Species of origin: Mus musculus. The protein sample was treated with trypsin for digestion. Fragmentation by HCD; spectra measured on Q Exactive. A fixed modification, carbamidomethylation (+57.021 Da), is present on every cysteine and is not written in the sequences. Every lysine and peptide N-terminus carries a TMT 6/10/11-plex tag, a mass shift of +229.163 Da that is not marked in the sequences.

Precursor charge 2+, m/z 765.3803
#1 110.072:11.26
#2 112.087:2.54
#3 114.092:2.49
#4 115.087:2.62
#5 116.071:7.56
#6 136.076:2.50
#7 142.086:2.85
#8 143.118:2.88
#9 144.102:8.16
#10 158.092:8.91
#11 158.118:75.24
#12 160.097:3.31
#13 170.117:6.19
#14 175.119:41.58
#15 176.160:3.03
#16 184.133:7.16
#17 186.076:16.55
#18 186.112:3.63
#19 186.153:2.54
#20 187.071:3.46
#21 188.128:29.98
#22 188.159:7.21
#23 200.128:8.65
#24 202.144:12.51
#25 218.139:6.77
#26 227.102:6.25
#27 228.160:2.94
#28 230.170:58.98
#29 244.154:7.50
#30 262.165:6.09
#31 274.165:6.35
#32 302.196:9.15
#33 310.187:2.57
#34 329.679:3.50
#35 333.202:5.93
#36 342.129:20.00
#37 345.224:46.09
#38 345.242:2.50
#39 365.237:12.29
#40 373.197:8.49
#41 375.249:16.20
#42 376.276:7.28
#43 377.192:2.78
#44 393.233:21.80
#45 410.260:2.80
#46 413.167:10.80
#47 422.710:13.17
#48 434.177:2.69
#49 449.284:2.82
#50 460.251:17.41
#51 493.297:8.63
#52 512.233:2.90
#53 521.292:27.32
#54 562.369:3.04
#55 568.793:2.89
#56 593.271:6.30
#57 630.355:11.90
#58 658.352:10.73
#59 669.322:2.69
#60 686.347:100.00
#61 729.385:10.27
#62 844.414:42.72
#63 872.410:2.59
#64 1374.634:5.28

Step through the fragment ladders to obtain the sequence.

Precursor: m/z 765.3803; charge: 2+; neutral mass: 1528.746 Da.

The y series goes from the C-terminus, and its starting value is water plus a proton (19.018):
y1 175.119: +156.101 = R
y3 345.224: +170.105 = possibly A + V, or G + L/I (order not shown)
y4 460.251: +115.027 = D
y6 686.347: +226.096 = possibly E + P (order not shown)
y(n) 872.410: +186.063 = possibly W, or A + D, or E + G (order not shown)
What is left from the last y ion to MH+: 657.34 = a stretch of undetermined residues

b ladder from the N-terminus, baseline proton = 1.007:
b1 393.233: +392.226 = Y with the terminal +229.16
b2 521.292: +128.059 = Q
b3 658.352: +137.060 = H
b4 729.385: +71.033 = A
b5 844.414: +115.029 = D

From these steps alone: YQHAD{226.096}D{170.105}R.

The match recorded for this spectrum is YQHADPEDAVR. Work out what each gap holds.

PE weighs 226.095, for the gap of 226.096.
AV weighs 170.106, for the gap of 170.105.
The whole peptide comes to 1528.747 Da, against 1528.746 measured.

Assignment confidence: high
Peak annotations:
- imm. H, 110.072
- imm. R-NH3, 112.087
- imm. Y, 136.076
- y1-NH3, 158.092
- y1, 175.119
- int AD, 187.071
- int PE, 227.102
- intact tag, 230.170
- int DPE, 342.129
- y3, 345.224
- a1, 365.237
- b1, 393.233
- int ADPE, 413.167
- b5++, 422.710
- y4, 460.251
- a2, 493.297
- int PEDAV, 512.233
- b2, 521.292
- b8++, 593.271
- a3, 630.355
- b3, 658.352
- y6-NH3, 669.322
- y6, 686.347
- b4, 729.385
- b5, 844.414
- y8, 872.410